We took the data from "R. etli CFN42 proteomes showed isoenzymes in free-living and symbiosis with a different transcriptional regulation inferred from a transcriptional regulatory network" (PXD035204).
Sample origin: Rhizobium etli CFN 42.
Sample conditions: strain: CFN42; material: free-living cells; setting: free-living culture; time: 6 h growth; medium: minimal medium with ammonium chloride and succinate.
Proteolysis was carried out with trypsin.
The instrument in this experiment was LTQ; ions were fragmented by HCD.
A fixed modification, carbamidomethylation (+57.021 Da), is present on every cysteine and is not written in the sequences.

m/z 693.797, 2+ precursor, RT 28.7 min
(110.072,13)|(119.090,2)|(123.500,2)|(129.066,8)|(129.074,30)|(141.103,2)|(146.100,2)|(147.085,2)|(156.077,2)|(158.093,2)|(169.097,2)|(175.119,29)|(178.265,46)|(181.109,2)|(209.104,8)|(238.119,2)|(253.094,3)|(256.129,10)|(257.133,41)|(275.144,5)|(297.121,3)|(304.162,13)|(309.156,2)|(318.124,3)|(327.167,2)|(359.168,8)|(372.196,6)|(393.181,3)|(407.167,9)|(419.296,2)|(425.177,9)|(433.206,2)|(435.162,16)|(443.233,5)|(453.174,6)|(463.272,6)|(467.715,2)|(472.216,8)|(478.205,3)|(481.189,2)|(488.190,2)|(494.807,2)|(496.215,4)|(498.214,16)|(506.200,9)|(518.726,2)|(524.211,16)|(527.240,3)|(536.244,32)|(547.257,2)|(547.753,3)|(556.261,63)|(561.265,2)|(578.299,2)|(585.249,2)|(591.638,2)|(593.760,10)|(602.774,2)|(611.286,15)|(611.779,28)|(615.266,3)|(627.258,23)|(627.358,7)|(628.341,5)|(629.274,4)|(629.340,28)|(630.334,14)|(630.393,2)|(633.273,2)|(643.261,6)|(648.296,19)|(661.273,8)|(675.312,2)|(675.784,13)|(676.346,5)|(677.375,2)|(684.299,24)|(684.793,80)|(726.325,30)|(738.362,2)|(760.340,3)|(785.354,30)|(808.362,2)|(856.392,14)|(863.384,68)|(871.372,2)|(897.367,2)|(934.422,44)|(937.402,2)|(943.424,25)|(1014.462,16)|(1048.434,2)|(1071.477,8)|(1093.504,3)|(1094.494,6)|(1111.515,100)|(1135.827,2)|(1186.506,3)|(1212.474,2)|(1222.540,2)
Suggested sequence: Q[+0.9840]ADHAHVEYCR (99%)
Modifications: deamidation on Q1; Molecular formula: C57H83N19O20S; Matched intensity: 40%; Taxon: Rhizobium etli; Measured neutral mass: 1385.579 Da; Order not shown by the fragments: Y9-C10
Interpreted peaks: imm H at 110.072, y1-NH3+ at 158.093, y1+ at 175.119, y2-NH3+ at 318.124, a4+ at 425.177, b4-H2O+ at 435.162, b4+ at 453.174, y7++ at 467.715, y3-NH3+ at 481.189, a5+ at 496.215, y3+ at 498.214, b5-H2O+ at 506.200, b5+ at 524.211, y8-H2O++ at 527.240, y8++ at 536.244, y9-NH3++ at 585.249, y9++ at 593.760, y4+ at 627.258, y10++ at 629.274, a6+ at 633.273, b6-H2O+ at 643.261, b6+ at 661.273, p-H2O++ at 684.793, y5+ at 726.325, b7+ at 760.340, y6+ at 863.384, b8-H2O+ at 871.372, y7+ at 934.422, y8+ at 1071.477, y9+ at 1186.506, b10+ at 1212.474